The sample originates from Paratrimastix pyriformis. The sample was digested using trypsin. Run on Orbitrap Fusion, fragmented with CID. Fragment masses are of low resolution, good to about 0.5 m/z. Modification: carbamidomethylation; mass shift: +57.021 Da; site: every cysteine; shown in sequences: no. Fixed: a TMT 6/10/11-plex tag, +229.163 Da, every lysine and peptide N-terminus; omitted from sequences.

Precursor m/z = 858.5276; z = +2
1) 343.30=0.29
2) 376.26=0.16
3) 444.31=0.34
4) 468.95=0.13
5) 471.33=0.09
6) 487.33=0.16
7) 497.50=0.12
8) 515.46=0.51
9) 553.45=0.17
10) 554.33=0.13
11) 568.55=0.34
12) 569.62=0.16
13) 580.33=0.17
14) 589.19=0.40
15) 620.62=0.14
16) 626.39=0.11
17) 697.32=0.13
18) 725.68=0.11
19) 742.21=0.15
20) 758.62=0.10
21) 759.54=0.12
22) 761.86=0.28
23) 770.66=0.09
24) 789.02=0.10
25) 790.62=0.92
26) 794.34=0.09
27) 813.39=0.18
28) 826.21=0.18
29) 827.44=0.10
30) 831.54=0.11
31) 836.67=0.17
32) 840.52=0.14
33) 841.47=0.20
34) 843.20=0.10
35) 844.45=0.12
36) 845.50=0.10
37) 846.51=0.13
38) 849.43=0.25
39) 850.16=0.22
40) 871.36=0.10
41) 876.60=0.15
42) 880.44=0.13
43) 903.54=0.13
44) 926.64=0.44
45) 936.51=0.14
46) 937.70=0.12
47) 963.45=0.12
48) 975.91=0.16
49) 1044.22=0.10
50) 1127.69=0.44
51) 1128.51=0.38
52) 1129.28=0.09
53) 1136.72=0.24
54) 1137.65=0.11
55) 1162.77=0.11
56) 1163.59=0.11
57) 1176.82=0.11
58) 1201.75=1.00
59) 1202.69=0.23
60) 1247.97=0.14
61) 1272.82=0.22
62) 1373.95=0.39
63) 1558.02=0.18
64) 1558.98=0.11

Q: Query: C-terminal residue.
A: Lysine (K)

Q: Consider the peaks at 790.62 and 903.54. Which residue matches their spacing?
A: Between the peaks lies a gap of 112.92, matching leucine or isoleucine (L/I), for which the residue mass is 113.08.

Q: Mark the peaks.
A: 1201.75 is y9, 790.62 is y5, 515.46 is b3, 926.64 is b7, 1373.95 is y11, 444.31 is b2, 343.30 is b1, 849.43 is p-H2O++, 1136.72 is b9, 1202.69 is y9 isotope, 1272.82 is y10, 813.39 is b6, 580.33 is y3, 487.33 is a3, 376.26 is y1, 903.54 is y6, 1137.65 is b9 isotope, 1176.82 is b10-NH3

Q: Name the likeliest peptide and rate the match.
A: LTAPSNLPLGFK
Conf.: 99%

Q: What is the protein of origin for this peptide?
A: Exoskeleton protein RP43 (PAPYR_3581, A0ABQ8UP16), residues 793 to 804.

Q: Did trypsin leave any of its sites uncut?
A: No missed cleavages.

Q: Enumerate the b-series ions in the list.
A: b1, b2, b3, b6, b7 and b9.

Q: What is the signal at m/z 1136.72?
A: Assignment for m/z 1136.72: b9, i.e. the first 9 residues (LTAPSNLPL), charge 1+.